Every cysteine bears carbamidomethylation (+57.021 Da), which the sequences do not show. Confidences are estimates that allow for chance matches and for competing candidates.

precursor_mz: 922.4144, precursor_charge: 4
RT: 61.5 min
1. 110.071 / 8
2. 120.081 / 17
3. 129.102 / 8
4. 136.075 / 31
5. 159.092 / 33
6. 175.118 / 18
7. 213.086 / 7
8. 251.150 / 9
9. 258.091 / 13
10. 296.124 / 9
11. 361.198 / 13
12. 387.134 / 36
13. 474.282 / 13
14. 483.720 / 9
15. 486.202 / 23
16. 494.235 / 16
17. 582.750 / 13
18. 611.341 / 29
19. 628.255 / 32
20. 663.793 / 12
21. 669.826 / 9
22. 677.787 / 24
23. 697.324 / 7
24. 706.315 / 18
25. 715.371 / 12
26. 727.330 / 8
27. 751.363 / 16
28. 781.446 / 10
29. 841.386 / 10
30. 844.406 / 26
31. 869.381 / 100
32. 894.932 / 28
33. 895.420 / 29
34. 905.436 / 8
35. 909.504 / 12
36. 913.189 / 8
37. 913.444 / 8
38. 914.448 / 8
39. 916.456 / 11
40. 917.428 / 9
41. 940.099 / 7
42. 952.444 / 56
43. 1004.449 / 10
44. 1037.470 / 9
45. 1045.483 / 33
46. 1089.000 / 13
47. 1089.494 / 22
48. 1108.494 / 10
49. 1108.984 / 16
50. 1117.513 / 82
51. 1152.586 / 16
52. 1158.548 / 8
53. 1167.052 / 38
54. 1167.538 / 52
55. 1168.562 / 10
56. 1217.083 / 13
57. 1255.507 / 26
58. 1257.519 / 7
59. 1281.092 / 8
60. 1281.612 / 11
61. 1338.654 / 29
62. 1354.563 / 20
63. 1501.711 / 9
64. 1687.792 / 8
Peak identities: 175.118 is y1+ +R; 361.198 is y2+ +W; 474.282 is y3+ +L; 611.341 is y4+ +H; 781.446 is y6+ +AV; 909.504 is y7+ +Q; 1152.586 is y9+ +QD; 1281.612 is y10+ +E; 1338.654 is y11+ +G; 669.826 is y11++; 1501.711 is y12+ +Y; 751.363 is y12++; 1687.792 is y13+ +W; 844.406 is y13++; 894.932 is y14++ +T; 952.444 is y15++ +N(deam); 1045.483 is y16++ +W; 697.324 is y16+++; 1089.000 is y17++ +S; 1117.513 is y18++ +G; 1167.052 is y19++ +V; 1281.092 is y21++ +EV; 940.099 is y23+++ +PC; 251.150 is b2+ +LH; 494.235 is b4+ +QD; 706.315 is b6+ +PD; 869.381 is b7+ +Y; 483.720 is b8++ +P; 1255.507 is b10+ +CE; 628.255 is b10++; 1354.563 is b11+ +V; 677.787 is b11++; 727.330 is b12++ +V; 1108.494 is y18-H2O++; 1108.984 is y18-NH3++; 841.386 is a7+; 213.086 is int DP; 258.091 is int PC; 387.134 is int PCE; 486.202 is int PCEV; 110.071 is Imm-H; 136.075 is Imm-Y; 159.092 is Imm-W; 1089.494 is y17++ iso1
Candidate: LHQDPDYPCEVVGSWN(deam)TWYGEQDQAVHLWR, probability 95%
Modified residues: deamidation on N16 | Molecular formula: C166H228N44O51S | Theoretical neutral mass: 3685.6321 Da | Precursor mass error: -1.0 ppm | Intensity explained: 79% | Neutral mass: 3685.628 Da | Residues the ladder does not order: L1-H2, Q3-D4, P5-D6, Q22-D23, A25-V26

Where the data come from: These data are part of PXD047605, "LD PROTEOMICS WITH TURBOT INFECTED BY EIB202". Origin (species): Scophthalmus maximus. enzyme=trypsin. Spectra were recorded on Q Exactive HF using HCD fragmentation.